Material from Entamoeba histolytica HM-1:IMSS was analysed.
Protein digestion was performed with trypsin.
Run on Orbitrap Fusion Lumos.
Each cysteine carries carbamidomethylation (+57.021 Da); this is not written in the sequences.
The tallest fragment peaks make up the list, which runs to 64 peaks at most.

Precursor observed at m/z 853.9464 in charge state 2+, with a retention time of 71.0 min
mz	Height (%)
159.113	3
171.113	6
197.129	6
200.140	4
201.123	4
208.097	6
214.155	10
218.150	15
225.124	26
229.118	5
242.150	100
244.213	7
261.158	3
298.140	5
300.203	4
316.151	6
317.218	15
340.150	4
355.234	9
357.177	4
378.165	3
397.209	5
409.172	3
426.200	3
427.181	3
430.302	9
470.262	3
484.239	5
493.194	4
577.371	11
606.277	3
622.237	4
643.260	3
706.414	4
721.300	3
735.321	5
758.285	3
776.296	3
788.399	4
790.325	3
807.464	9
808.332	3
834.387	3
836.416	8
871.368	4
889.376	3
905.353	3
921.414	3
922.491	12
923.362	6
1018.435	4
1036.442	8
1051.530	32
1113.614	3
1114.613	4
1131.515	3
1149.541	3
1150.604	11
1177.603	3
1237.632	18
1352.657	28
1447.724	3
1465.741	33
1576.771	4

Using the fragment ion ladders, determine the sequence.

A neutral mass of 1705.878 Da follows from the precursor at m/z 853.9464 with charge 2+.

Reading the y ions from the C-terminus, with water plus a proton (19.018) as the start:
y2 218.150: +199.132 = a mass that would fit A + K
y3 317.218: +99.068 = V
y4 430.302: +113.084 = L/I
y5 577.371: +147.069 = F
y6 706.414: +129.043 = E
y7 807.464: +101.050 = T
y8 922.491: +115.027 = D
y9 1051.530: +129.039 = E
y10 1150.604: +99.074 = V
y11 1237.632: +87.028 = S
y12 1352.657: +115.025 = D
y13 1465.741: +113.084 = L/I
The whole peptide (MH+) lies 241.14 above the last y ion, matching a mass that would fit L/I + Q

b ions: N-terminus first, starting mass one proton (1.007):
b2 242.150: +241.143 = a mass that would fit L/I + Q
b3 355.234: +113.084 = L/I
b4 470.262: +115.028 = D

Result: [gap 241.143]LDSVEDTEFLV[gap 199.132], incomplete where a mass is shown. Mass does not tell L from I, so L stands for either.

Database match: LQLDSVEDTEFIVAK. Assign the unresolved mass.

LQ weighs 241.143, for the gap of 241.143.
AK weighs 199.132, for the gap of 199.132.
Its calculated mass is 1705.877 Da, and the precursor gives 1705.878.

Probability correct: 0.99
Ions assigned: 171.113 int(VA) | 200.140 y2-H2O | 201.123 y2-NH3 | 214.155 a2 | 218.150 y2 | 225.124 b2-NH3 | 229.118 int(LD) | 242.150 b2 | 261.158 int(FI) | 298.140 int(LDS-H2O) | 316.151 int(LDS) | 317.218 y3 | 355.234 b3 | 357.177 int(QLD) | 378.165 int(TEF) | 430.302 y4 | 470.262 b4 | 493.194 int(DTEF) | 577.371 y5 | 706.414 y6 | 788.399 y14-H2O++ | 807.464 y7 | 922.491 y8 | 1051.530 y9 | 1150.604 y10 | 1237.632 y11 | 1352.657 y12 | 1447.724 y13-H2O | 1465.741 y13 | 1576.771 y14-NH3